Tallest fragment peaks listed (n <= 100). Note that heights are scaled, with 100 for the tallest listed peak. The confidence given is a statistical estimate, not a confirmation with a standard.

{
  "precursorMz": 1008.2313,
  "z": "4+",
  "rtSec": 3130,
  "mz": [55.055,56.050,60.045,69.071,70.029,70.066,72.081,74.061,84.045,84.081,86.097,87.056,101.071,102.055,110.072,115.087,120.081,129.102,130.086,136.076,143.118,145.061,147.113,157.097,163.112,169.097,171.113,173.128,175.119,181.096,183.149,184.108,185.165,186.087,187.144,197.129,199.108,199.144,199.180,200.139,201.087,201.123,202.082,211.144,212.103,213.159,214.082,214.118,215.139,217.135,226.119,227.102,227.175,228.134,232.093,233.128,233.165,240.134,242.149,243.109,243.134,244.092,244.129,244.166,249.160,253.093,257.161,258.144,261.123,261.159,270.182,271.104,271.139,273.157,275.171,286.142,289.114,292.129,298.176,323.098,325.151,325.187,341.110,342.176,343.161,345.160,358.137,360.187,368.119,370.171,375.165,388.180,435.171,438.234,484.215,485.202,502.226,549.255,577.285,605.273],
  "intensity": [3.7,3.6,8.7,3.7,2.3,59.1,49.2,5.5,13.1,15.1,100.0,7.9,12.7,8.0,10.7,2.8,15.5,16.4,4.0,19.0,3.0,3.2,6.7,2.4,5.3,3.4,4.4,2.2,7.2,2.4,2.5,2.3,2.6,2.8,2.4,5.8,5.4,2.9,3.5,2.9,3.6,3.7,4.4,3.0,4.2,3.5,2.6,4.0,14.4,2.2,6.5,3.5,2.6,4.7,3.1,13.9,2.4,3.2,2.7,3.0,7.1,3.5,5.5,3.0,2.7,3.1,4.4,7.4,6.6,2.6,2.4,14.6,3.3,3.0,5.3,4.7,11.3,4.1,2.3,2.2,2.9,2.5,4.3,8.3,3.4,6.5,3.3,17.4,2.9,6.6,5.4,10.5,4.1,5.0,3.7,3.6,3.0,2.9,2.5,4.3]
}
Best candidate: SGSGVNPYC[Propionamide]GLIEEAYGLDKIEFLQSHENQEIYQK - 60%
Neutral mass: 4028.896 Da
Peak annotations:
60.05: a1
70.07: imm. P
72.08: imm. V
74.06: y1 2+
84.05: imm. E-H2O
84.08: imm. K-NH3
86.10: imm. L/I
87.06: imm. N
101.07: imm. Q
102.06: imm. E
110.07: imm. H
120.08: imm. F
129.10: y1-H2O
130.09: y1-NH3
136.08: imm. Y
143.12: internal GL-CO
145.06: b2
147.11: y1
157.10: internal GV
171.11: internal GL
184.11: internal NP-CO
199.18: internal LI-CO
201.09: internal EA
202.08: internal GSG
212.10: internal NP
214.08: b3-H2O
214.12: internal VN
215.14: internal IE-CO
227.18: internal LI
232.09: b3
233.13: internal PY-CO
233.17: internal FL-CO
242.15: internal LQ
243.11: internal NQ
243.13: internal IE
244.09: internal EN
244.13: internal DK
257.16: y2-H2O
258.14: y2-NH3
261.12: internal PY
261.16: internal FL
271.10: b4-H2O
271.14: internal GVN
275.17: y2
286.14: internal GLD
289.11: b4
292.13: internal YQ
345.16: internal C[Propionamide]GL
360.19: a5
370.17: b5-H2O
375.17: internal NPY
388.18: b5
435.17: internal PYC[Propionamide]
438.23: y3
484.22: b6-H2O
485.20: b6-NH3
502.23: b6
605.27: internal PYC[Propionamide]GL

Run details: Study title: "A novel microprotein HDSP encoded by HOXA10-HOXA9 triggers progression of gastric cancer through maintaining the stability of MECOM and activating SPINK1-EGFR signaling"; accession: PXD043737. Species sampled: Homo sapiens. The protein sample was treated with trypsin for digestion. How were the spectra acquired? On Q Exactive HF, using HCD.